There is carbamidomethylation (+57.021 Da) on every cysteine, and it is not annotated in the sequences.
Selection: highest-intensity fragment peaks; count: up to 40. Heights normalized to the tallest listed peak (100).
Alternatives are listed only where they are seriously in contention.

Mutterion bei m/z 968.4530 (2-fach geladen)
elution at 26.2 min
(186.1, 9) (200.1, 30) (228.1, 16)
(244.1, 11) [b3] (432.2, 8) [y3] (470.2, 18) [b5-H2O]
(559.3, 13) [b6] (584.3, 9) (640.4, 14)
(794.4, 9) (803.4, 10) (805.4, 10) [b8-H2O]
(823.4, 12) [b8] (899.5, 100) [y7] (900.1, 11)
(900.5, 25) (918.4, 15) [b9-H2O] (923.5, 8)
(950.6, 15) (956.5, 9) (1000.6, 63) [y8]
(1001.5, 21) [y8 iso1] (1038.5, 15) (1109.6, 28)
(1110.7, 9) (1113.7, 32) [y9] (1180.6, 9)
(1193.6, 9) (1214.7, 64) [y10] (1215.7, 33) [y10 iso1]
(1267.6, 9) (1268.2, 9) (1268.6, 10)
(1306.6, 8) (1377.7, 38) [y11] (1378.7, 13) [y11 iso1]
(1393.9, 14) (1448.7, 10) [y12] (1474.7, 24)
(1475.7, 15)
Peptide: DGAEDAYTLTPQEIEQR, high
Elemental formula: C81H126N22O33; Mass error: +2.9 ppm; Bond coverage: 8 of 16; Observed mass: 1934.891 Da

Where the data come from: This one is from Nitrosopumilus maritimus SCM1. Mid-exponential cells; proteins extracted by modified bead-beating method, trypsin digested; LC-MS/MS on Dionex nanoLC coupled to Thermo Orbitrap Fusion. The proteins were cleaved with trypsin. Instrument of acquisition: Orbitrap Fusion. Fragment tolerance: 0.5 m/z.